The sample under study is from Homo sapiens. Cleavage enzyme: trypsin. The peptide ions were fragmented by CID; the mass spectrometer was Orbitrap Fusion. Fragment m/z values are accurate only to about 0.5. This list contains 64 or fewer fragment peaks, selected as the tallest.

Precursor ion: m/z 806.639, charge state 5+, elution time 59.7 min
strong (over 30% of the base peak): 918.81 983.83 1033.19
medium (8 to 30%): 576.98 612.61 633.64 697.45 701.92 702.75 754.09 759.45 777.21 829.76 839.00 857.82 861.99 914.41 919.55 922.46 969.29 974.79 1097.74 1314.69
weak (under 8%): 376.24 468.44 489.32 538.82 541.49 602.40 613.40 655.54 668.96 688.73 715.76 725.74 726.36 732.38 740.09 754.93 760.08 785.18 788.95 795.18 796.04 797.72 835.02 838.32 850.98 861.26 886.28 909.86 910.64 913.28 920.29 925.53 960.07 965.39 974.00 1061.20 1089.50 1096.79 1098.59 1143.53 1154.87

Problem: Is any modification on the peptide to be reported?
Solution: Yes. Modification(s): a TMT 6/10/11-plex tag on the N-terminus, carbamidomethylation on C18 and a TMT 6/10/11-plex tag on K31.

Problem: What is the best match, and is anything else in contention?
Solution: [TMT6plex]-FPYGRPEFLGLSQDEVEC[Carbamidomethyl]SADHIARPILILK[TMT6plex] (99%)

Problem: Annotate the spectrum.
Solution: 376.24 [y1] | 489.32 [y2] | 602.40 [y3] | 925.53 [y6] | 576.98 [y8^2] | 633.64 [y9^2] | 701.92 [y10^2] | 759.45 [y11^2] | 839.00 [y13^2] | 1154.87 [y18^2] | 538.82 [b7^2] | 612.61 [b8^2] | 668.96 [b9^2] | 754.09 [b11^2] | 1097.74 [b17^2] | 922.46 [b22^3] | 697.45 [b10^2 or y4-H2O] | 918.81 [y14^2 or b14^2] | 983.83 [b15^2 or b24^3]

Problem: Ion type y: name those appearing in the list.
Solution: y1, y2, y3, y6, y8, y9, y10, y11, y13 and y18.

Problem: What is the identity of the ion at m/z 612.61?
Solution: The peak at m/z 612.61 comes from b8^2, that is, the first 8 residues (FPYGRPEF), charge 2+.

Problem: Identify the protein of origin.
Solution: Protein phosphatase 1H (PPM1H, Q9ULR3), residues 39 to 69.

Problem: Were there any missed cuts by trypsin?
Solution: Missed sites: 0.